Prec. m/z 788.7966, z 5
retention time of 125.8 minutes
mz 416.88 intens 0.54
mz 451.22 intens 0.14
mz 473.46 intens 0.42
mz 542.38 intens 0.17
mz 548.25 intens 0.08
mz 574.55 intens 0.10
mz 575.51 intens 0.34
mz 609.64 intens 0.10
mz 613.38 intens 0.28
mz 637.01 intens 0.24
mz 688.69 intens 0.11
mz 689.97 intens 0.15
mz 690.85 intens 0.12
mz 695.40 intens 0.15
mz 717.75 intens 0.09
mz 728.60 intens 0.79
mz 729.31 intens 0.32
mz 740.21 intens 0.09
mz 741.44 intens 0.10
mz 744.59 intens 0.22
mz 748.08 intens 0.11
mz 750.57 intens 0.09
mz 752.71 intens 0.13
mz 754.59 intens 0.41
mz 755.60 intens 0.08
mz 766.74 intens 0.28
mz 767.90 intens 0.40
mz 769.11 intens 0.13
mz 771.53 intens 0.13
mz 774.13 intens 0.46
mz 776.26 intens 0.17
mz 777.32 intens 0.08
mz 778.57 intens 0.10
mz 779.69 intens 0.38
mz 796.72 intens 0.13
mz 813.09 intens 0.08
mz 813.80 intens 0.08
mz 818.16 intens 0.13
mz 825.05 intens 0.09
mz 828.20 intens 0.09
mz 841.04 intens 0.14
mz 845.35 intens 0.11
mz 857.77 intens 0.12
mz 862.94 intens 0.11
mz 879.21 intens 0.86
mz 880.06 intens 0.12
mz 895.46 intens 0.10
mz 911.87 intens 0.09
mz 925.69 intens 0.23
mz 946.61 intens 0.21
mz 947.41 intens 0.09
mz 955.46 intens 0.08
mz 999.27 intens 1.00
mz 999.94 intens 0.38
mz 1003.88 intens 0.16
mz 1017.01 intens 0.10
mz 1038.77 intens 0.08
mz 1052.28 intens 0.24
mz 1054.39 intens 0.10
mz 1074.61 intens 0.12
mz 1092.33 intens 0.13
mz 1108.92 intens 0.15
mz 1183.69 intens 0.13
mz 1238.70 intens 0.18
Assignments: 416.88 is b5(2+), 473.46 is b6(2+), 548.25 is b3-H2O, 695.40 is b4, 728.60 is b17(3+), 741.44 is y6, 744.59 is b11(2+), 774.13 is y13(2+), 813.09 is b12(2+), 879.21 is y15(2+), 925.69 is y8, 999.27 is y26(3+), 1052.28 is y18(2+), 1054.39 is y9, 1092.33 is b17(2+), 1108.92 is y19(2+), 1183.69 is y10
Proposed sequence: [TMTpro]-FGGEHIPNSPFHVLAC[Carbamidomethyl]DPLPHEEEPSEVPQLR via the M+1 peak
Match probability: 0.40
Runners-up: [TMTpro]-FGGEHIPN[Deamidated]SPFHVLAC[Carbamidomethyl]DPLPHEEEPSEVPQLR [0.25]
Observed mass: 3938.947 Da (M+1 peak)

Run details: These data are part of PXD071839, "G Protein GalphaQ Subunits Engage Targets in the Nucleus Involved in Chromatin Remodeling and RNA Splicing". The sample was taken from Homo sapiens. Biotin labeling (500 µM, 1 h), streptavidin pulldown, on-bead trypsin digestion, TMT10plex labeling, high-pH reversed-phase fractionation into 8 fractions; nano-LC C18 on Orbitrap Fusion with multinotch SPS-MS3; Proteome Discoverer 2.4. Protease for the digest: trypsin. Fragmentation: CID; instrument: Orbitrap Fusion. The fragment scans are low resolution (about ±0.5 m/z).